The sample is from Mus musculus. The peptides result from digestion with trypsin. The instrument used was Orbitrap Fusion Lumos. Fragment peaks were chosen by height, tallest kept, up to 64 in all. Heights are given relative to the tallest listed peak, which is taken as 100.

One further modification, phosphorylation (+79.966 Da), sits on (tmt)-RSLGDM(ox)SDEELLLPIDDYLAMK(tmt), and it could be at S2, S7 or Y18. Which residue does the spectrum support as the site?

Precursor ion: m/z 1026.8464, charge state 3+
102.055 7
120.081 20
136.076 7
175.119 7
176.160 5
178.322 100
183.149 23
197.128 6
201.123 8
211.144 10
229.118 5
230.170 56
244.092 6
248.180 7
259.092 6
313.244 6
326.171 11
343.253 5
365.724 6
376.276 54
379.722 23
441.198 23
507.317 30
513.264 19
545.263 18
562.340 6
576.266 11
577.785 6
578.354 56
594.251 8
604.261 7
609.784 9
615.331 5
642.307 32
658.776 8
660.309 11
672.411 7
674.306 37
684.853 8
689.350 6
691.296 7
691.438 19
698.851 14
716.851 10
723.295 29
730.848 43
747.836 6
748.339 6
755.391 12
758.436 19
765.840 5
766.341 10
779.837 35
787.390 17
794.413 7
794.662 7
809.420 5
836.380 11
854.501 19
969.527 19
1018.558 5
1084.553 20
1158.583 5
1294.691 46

A fit to b5++ at 379.722 and b5 at 758.436 is obtained with S7 and not with S2. The observation of b10++ at 723.295, b11++ at 779.837 and y9 at 1294.691 is consistent with S7 and inconsistent with Y18. The residue carrying it is S7: (tmt)-RSLGDM(ox)S(ph)DEELLLPIDDYLAMK(tmt).

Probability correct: 99%
Identified fragments: {"intact tag": 230.170, "y3": 578.354, "y1": 376.276, "y9": 1294.691, "b11-H3PO4++": 730.848, "b10-H3PO4++": 674.306, "b11++": 779.837, "y2": 507.317, "b10++": 723.295, "internal LP-CO": 183.149, "internal PIDD": 441.198, "b5++": 379.722, "y7": 1084.553, "b5": 758.436, "y4": 691.438, "y5": 854.501, "y6": 969.527, "b8-H3PO4++": 545.263, "b12-H3PO4++": 787.390, "internal PID": 326.171, "b12++": 836.380, "internal LP": 211.144, "b9-H3PO4++": 609.784, "b8++": 594.251, "internal SL": 201.123, "b9++": 658.776, "imm E": 102.055, "internal PIDDY": 604.261, "imm Y": 136.076, "internal EE": 259.092, "internal ID": 229.118}